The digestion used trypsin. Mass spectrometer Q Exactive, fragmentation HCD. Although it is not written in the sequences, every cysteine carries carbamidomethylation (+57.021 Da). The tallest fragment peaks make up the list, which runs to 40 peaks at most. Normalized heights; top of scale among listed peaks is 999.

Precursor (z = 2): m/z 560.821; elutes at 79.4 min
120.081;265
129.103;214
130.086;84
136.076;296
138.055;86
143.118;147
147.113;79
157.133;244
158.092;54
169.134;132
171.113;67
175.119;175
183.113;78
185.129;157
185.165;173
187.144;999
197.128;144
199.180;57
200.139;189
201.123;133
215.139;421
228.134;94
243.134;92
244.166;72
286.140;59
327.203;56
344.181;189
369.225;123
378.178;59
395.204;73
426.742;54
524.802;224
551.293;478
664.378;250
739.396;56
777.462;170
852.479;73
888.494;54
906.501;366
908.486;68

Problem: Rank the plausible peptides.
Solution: TLELIGVGYR, 0.99

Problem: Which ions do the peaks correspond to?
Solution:
187.144: a2
551.293: y5
215.139: b2
906.501: y8
136.076: Imm-Y
664.378: y6
344.181: b3
175.119: y1
777.462: y7
143.118: int IG-CO
197.128: b2-H2O
243.134: int LE
395.204: y3
171.113: int IG
378.178: y3-NH3
327.203: int IGVG
158.092: y1-NH3
888.494: y8-H2O

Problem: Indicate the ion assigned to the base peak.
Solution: Peak m/z 187.144 -> a2: the first 2 residues (TL), charge 1+, minus CO.

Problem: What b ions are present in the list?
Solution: b2 and b3.

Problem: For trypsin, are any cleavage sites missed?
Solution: Zero missed sites.

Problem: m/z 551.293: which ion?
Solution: The ion y5 gives the peak at m/z 551.293; it corresponds to the last 5 residues (GVGYR), charge 1+.